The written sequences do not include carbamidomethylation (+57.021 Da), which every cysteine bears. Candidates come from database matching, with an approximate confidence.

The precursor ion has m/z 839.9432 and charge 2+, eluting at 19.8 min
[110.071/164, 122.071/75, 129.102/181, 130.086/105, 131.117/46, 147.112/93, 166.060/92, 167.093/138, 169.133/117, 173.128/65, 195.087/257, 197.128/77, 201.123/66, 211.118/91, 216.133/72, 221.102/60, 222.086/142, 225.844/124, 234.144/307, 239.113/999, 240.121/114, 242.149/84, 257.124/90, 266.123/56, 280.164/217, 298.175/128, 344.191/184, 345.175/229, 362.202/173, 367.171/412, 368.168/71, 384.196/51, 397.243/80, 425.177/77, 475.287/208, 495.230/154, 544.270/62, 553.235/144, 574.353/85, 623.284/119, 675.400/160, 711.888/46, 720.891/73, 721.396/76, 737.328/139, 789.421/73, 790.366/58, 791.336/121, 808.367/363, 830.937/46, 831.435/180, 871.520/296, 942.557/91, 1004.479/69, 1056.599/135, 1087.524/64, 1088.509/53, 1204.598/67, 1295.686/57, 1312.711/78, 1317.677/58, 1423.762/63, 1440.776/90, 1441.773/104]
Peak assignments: 147.112 [y1], 234.144 [y2], 362.202 [y3], 475.287 [y4], 574.353 [y5], 675.400 [y6], 871.520 [y8], 942.557 [y9], 1056.599 [y10], 1312.711 [y12], 1440.776 [y13], 720.891 [y13^2+], 789.421 [y14^2+], 239.113 [b2], 367.171 [b3], 495.230 [b4], 623.284 [b5], 737.328 [b6], 808.367 [b7], 1004.479 [b9], 1204.598 [b11], 1317.677 [b12], 129.102 [y1-H2O], 130.086 [y1-NH3], 216.133 [y2-H2O], 344.191 [y3-H2O], 345.175 [y3-NH3], 1295.686 [y12-NH3], 711.888 [y13-H2O^2+], 221.102 [b2-H2O], 791.336 [b7-NH3], 1087.524 [b10-H2O], 1088.509 [b10-NH3], 544.270 [b10-H2O^2+], 211.118 [a2], 830.937 [prec-H2O^2+], 831.435 [prec-NH3^2+], 169.133 [int(PV-CO)], 173.128 [int(VT-CO)], 197.128 [int(PV)], 201.123 [int(VT)], 242.149 [int(IQ)], 257.124 [int(QQ)], 266.123 [int(HQ)], 280.164 [int(PVT-H2O)], 298.175 [int(PVT)], 397.243 [int(PVTV)], 110.071 [imm H], 721.396 [y13^2+ isotope], 1441.773 [y13 isotope]
Rank 1: THQQQNAPVTVIQSK 99%
Modifications: none
Formula: C71H119N23O24
Calculated monoisotopic mass: 1677.8798 Da
Precursor error: -4.8 ppm
Explained intensity: 83%
Measured neutral mass: 1677.872 Da
Specificity: one end was not made by the enzyme
Order taken from the database: P8-V9

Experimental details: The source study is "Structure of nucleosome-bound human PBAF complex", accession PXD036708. Species: Homo sapiens. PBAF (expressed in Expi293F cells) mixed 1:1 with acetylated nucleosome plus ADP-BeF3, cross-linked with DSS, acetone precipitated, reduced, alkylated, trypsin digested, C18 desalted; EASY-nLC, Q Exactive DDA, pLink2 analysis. Conditions of this sample: strain: Expi293F; material: purified recombinant PBAF complex bound to acetylated nucleosome; treatment: DSS cross-linking with ADP-BeF3. Proteins were subjected to digestion with trypsin. Fragmentation was carried out by HCD, with Q Exactive as the instrument.